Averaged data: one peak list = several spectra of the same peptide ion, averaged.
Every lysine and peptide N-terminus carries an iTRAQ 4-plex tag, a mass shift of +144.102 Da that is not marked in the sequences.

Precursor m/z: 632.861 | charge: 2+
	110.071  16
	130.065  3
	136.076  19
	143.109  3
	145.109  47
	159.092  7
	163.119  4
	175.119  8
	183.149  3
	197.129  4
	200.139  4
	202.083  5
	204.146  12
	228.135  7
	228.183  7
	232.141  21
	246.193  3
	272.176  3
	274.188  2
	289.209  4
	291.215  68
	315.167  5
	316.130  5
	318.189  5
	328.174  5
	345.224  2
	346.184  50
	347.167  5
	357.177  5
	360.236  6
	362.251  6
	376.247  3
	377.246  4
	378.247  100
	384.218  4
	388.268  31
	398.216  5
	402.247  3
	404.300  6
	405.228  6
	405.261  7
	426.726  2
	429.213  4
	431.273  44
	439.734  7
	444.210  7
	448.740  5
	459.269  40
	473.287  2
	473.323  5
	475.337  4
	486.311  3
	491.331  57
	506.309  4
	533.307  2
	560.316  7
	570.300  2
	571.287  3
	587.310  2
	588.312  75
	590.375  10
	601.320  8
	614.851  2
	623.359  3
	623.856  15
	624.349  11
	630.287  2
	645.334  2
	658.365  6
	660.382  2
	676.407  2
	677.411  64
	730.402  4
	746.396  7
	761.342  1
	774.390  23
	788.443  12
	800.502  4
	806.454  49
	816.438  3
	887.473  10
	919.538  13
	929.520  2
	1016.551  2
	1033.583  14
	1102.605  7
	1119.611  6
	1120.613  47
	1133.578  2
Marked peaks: y1 +K = 291.215, y2 +S = 378.247, y3 +L = 491.331, y4 +W = 677.411, y5 +E = 806.454, y6 +I = 919.538, y7 +N = 1033.583, b1 +S = 232.141, b2 +N = 346.184, b3 +I = 459.269, b4 +E = 588.312, b5 +W = 774.390, b6 +L = 887.473, y1-17 = 274.188, y2-18 = 360.236, y3-18 = 473.323, y4-17 = 660.382, y5-18 = 788.443, y7-17 = 1016.551, b2-18 = 328.174, b4-18 = 570.300, b4-17 = 571.287, a1 = 204.146, a2 = 318.189, a3 = 431.273, a4 = 560.316, a5 = 746.396, p-18^2 = 623.856, p-17^2 = 624.349, internal NI-28 = 200.139, internal NI = 228.135, internal EW = 316.130, internal NIE = 357.177, internal IEW = 429.213, Imm-W = 159.092, tag ion = 145.109
Candidate peptides:
1. SNIEWLSK	very high, 99%
Mods: only the fixed ones; Calculated monoisotopic mass: 1263.7067 Da; Bonds covered: 7 of 7

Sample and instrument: Organism: Plasmodium falciparum. The peptide ions were fragmented by HCD.